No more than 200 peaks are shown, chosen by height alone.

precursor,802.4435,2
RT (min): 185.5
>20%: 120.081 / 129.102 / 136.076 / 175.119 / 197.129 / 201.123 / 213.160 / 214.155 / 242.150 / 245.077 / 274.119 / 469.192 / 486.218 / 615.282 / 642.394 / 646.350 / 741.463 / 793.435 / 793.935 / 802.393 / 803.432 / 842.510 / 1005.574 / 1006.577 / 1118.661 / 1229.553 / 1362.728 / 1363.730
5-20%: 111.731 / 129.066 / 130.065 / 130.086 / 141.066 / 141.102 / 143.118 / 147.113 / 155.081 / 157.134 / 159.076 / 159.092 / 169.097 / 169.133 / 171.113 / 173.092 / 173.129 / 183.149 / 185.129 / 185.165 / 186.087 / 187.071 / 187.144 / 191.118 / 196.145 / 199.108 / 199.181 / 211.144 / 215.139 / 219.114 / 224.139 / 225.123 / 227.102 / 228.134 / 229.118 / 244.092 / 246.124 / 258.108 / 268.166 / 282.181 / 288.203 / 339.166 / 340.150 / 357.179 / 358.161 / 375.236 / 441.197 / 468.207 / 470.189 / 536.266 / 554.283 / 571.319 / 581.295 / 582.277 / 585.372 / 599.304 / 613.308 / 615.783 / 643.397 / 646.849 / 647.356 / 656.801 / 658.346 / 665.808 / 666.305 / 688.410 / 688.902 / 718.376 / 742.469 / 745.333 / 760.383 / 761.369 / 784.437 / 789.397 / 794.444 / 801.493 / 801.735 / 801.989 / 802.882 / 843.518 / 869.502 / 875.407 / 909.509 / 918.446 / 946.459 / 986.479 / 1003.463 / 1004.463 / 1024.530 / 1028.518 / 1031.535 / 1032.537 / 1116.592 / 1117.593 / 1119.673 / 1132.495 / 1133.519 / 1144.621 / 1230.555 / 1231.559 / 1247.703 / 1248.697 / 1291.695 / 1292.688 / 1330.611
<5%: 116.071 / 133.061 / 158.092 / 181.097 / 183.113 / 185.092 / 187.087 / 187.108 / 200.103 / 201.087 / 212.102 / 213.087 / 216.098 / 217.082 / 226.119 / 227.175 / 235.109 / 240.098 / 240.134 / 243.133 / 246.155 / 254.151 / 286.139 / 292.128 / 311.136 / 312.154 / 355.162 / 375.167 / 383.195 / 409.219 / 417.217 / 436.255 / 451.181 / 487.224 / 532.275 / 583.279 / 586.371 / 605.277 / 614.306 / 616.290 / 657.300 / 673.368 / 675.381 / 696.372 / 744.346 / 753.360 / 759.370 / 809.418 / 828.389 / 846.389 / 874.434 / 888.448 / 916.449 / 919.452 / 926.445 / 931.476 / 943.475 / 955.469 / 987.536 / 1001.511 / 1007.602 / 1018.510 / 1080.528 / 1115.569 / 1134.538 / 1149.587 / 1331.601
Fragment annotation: 175.12 (y1 +R) | 288.20 (y2 +I) | 375.24 (y3 +S) | 585.37 (y5 +PI) | 642.39 (y6 +G) | 741.46 (y7 +V) | 842.51 (y8 +T) | 1005.57 (y9 +Y) | 1118.66 (y10 +I) | 1247.70 (y11 +E) | 1362.73 (y12 +D) | 242.15 (b2 +QL) | 357.18 (b3 +D) | 486.22 (b4 +E) | 599.30 (b5 +I) | 158.09 (y1-NH3) | 224.14 (b2-H2O) | 225.12 (b2-NH3) | 339.17 (b3-H2O) | 340.15 (b3-NH3) | 468.21 (b4-H2O) | 469.19 (b4-NH3) | 581.30 (b5-H2O) | 582.28 (b5-NH3) | 846.39 (b7-NH3) | 214.16 (a2) | 793.44 (precursor-H2O(2+)) | 155.08 (int(GP)) | 173.13 (int(TV-CO)) | 183.11 (int(TV-H2O)) | 183.15 (int(PI-CO)) | 201.12 (int(TV)) | 211.14 (int(PI)) | 215.14 (int(EI-CO)) | 217.08 (int(DE-CO)) | 229.12 (int(LD)) | 243.13 (int(EI)) | 245.08 (int(DE)) | 254.15 (int(VGP)) | 268.17 (int(GPI)) | 358.16 (int(LDE)) | 136.08 (Imm-Y) | 487.22 (b4 isotope) | 583.28 (b5-NH3 isotope) | 586.37 (y5 isotope) | 643.40 (y6 isotope) | 742.47 (y7 isotope) | 793.94 (precursor-H2O(2+) isotope) | 843.52 (y8 isotope) | 1006.58 (y9 isotope) | 1119.67 (y10 isotope) | 1248.70 (y11 isotope) | 1363.73 (y12 isotope)
Peptide: QLDEIYTVGPISIR
Confidence: almost certain, 99%
Other contenders: none
Mods: none | Molecular formula: C72H118N18O23 | Error: +6.7 ppm | Bond coverage: 11 of 13 | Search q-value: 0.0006 | Observed mass: 1602.872 Da | Residues whose order the peaks leave open: Q1-L2, P10-I11

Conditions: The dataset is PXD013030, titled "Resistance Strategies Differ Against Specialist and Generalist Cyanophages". The sample: organism: Synechococcus; treatment: cyanophage infection. The peptides come from proteins digested with trypsin. Note that the data were acquired on Q Exactive with HCD fragmentation.